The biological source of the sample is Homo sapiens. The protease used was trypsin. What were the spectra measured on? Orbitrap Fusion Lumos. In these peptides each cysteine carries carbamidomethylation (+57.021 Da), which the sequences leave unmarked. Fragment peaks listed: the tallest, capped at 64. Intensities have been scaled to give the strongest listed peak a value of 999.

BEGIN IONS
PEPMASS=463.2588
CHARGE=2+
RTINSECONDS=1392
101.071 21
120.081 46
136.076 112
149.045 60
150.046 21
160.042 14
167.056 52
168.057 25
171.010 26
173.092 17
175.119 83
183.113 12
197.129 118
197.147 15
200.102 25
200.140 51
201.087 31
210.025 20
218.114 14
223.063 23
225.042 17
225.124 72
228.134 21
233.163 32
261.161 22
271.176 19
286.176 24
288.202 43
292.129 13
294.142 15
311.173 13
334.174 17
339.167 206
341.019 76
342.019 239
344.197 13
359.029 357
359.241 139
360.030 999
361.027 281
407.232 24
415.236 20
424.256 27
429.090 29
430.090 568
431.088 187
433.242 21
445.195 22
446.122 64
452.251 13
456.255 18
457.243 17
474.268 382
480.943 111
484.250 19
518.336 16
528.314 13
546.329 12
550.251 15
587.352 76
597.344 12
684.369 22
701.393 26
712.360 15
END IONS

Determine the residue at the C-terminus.
Arginine (R).

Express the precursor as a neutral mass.
924.503 Da. Working: subtract the proton mass 1.00728 from the m/z, then multiply by 2.

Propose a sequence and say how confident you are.
(-17.03)-QLNIDALR - 0.99

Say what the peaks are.
101.071 (immonium Q); 175.119 (y1+); 197.129 (a2+); 225.124 (b2+); 271.176 (y2-NH3+); 288.202 (y2+); 311.173 (a3+); 339.167 (b3+); 359.241 (y3+); 424.256 (a4+); 452.251 (b4+); 456.255 (y4-H2O+); 457.243 (y4-NH3+); 474.268 (y4+); 550.251 (b5-NH3+); 587.352 (y5+); 684.369 (y6-NH3+); 701.393 (y6+)